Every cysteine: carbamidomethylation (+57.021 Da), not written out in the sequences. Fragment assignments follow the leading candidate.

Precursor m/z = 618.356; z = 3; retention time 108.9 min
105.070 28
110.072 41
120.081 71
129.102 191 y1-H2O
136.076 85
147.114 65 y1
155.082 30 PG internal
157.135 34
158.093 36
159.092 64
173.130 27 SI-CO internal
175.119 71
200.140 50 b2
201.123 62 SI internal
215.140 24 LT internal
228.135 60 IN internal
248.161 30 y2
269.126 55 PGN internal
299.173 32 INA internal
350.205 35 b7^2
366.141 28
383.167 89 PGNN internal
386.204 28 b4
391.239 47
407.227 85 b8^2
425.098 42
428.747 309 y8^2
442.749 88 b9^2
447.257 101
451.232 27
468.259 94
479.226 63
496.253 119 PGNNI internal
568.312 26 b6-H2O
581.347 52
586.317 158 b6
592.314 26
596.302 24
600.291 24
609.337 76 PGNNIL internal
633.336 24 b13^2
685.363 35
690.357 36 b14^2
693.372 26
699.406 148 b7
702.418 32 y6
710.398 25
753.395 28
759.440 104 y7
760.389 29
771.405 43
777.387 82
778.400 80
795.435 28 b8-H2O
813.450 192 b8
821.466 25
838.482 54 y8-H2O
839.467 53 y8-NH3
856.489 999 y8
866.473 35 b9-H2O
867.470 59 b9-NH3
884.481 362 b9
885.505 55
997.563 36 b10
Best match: AKAN(+0.98)SIINAIPGNNILTK - 0.95
Molecular formula: C81H141N23O26
Organism: Saccharomyces cerevisiae
Residues the ladder does not order: A1-K2, A3-N4, S5-I6

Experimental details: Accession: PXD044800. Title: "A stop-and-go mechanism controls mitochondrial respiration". Biological source: Saccharomyces cerevisiae. Sample conditions: material: mitochondria. Digestion of the proteins employed trypsin. The instrument used was Orbitrap Exploris 480.